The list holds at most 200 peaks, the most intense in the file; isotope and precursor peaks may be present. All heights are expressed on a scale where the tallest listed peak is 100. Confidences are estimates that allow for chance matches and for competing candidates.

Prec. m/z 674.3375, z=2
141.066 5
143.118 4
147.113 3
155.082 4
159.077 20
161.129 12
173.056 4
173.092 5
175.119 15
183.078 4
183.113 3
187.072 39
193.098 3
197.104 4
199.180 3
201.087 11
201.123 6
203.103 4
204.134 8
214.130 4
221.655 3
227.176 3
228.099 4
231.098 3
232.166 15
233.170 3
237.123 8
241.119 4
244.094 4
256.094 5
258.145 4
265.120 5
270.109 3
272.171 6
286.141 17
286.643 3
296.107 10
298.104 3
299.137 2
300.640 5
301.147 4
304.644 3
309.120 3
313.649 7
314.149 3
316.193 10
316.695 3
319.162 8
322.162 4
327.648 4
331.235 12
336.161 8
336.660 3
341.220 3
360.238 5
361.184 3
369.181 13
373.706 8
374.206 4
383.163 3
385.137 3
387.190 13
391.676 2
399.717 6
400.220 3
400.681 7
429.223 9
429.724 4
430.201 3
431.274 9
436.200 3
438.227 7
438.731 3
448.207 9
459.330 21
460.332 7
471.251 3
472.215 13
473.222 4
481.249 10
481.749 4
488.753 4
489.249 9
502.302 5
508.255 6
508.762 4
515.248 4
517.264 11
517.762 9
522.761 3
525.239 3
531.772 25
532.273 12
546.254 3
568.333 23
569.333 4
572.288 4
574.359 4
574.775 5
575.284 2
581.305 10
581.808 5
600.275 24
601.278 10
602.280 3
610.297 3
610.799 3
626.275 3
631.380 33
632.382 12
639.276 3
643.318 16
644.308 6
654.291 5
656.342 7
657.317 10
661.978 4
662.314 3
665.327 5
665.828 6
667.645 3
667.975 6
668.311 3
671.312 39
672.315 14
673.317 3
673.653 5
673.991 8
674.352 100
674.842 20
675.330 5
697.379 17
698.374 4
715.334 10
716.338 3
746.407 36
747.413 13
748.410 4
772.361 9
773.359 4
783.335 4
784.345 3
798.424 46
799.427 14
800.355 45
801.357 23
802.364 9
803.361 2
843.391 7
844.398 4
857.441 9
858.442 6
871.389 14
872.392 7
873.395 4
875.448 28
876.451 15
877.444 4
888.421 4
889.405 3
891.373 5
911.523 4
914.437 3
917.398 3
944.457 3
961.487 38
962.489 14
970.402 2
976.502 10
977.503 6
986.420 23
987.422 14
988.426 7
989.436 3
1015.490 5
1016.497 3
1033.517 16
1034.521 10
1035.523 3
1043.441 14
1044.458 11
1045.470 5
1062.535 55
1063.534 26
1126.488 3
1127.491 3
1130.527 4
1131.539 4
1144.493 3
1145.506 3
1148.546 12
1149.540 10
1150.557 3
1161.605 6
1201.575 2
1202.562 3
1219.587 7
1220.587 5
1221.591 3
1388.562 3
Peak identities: 175.119 (y1 +R) | 360.238 (y2 +K(cam)) | 431.274 (y3 +A) | 568.333 (y4 +H) | 697.379 (y5 +E) | 798.424 (y6 +T) | 399.717 (y6++) | 961.487 (y7 +Y) | 481.249 (y7++) | 1062.535 (y8 +T) | 531.772 (y8++) | 1161.605 (y9 +V) | 581.305 (y9++) | 187.072 (b2 +DA) | 286.141 (b3 +V) | 387.190 (b4 +T) | 917.398 (b8) | 944.457 (y7-NH3) | 369.181 (b4-H2O) | 159.077 (a2) | 258.145 (a3) | 889.405 (a8) | 665.327 (precursor-H2O++) | 665.828 (precursor-NH3++) | 400.220 (y6++ iso1) | 481.749 (y7++ iso1) | 532.273 (y8++ iso1) | 569.333 (y4 iso1) | 581.808 (y9++ iso1) | 799.427 (y6 iso1) | 962.489 (y7 iso1) | 1063.534 (y8 iso1)
Plausible peptides:
1) DAVTYTEHAK(cam)R (prob. 0.90)
PTMs: carbamidomethylation on K10; Theoretical neutral mass: 1346.6579 Da; Precursor error: +1.9 ppm; Order not fixed by the main ion series: D1-A2

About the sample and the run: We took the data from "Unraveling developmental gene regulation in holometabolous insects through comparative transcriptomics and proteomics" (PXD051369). Taxon: Bombyx mori. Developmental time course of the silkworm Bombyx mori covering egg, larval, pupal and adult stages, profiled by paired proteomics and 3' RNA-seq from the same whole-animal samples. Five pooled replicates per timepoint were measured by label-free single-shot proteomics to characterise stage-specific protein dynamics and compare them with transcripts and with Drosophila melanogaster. The sample: material: whole animal; time: pupa, day 3 post-pupation; stage: pupa. The protease here was trypsin. MS2 spectra: HCD, acquired on Orbitrap Exploris 480.